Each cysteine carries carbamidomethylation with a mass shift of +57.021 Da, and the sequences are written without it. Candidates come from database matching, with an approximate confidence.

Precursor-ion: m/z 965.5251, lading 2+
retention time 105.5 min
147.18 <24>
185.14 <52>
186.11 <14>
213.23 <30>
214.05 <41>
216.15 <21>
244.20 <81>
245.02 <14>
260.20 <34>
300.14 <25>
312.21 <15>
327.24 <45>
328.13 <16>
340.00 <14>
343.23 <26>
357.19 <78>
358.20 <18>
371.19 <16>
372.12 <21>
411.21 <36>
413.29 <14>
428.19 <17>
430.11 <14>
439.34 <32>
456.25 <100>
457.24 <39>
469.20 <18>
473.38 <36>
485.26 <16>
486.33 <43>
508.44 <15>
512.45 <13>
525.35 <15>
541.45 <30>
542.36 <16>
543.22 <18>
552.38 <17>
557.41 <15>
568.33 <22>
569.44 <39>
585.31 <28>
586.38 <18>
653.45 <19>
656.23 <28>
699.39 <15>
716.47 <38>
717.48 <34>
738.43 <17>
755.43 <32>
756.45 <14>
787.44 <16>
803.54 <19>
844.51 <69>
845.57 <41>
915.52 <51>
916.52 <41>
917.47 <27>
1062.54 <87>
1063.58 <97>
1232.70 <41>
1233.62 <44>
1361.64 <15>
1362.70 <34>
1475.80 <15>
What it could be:
1. IVNELEGIFAGAGWNVIK (0.99)
Mods: none
Molecular formula: C90H140N22O25
Theoretical neutral mass: 1929.0360 Da
Explained intensity: 47%
Bond coverage: 14 of 17
Measured neutral mass: 1929.036 Da
Stretches of unproven order: I1-V2, G13-W14, N15-V16
Peaks accounted for:
147.18 <24> y1
185.14 <52> a2
186.11 <14> n/a
213.23 <30> b2
214.05 <41> n/a
216.15 <21> n/a
244.20 <81> n/a
245.02 <14> n/a
260.20 <34> y2
300.14 <25> n/a
312.21 <15> n/a
327.24 <45> b3
328.13 <16> n/a
340.00 <14> n/a
343.23 <26> n/a
357.19 <78> n/a
358.20 <18> n/a
371.19 <16> n/a
372.12 <21> n/a
411.21 <36> n/a
413.29 <14> n/a
428.19 <17> a4
430.11 <14> n/a
439.34 <32> b4-NH3
456.25 <100> b4
457.24 <39> b4 isotope
469.20 <18> n/a
473.38 <36> y4
485.26 <16> n/a
486.33 <43> n/a
508.44 <15> n/a
512.45 <13> n/a
525.35 <15> n/a
541.45 <30> a5
542.36 <16> n/a
543.22 <18> n/a
552.38 <17> b5-NH3
557.41 <15> n/a
568.33 <22> n/a
569.44 <39> b5
585.31 <28> n/a
586.38 <18> n/a
653.45 <19> n/a
656.23 <28> n/a
699.39 <15> y6-NH3
716.47 <38> y6
717.48 <34> n/a
738.43 <17> b7-NH3
755.43 <32> b7
756.45 <14> b7 isotope
787.44 <16> y7
803.54 <19> n/a
844.51 <69> y8
845.57 <41> y8 isotope
915.52 <51> y9
916.52 <41> n/a
917.47 <27> n/a
1062.54 <87> y10
1063.58 <97> n/a
1232.70 <41> y12
1233.62 <44> n/a
1361.64 <15> y13
1362.70 <34> n/a
1475.80 <15> n/a

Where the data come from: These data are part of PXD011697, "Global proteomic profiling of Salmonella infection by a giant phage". Experimental condition: organism: Salmonella enterica serovar Typhimurium; material: cells; medium: M9CA medium with glucose. Proteolytic enzyme: trypsin. Instrument for these spectra: Orbitrap Fusion Lumos. Expect fragment mass errors of up to 0.5 m/z.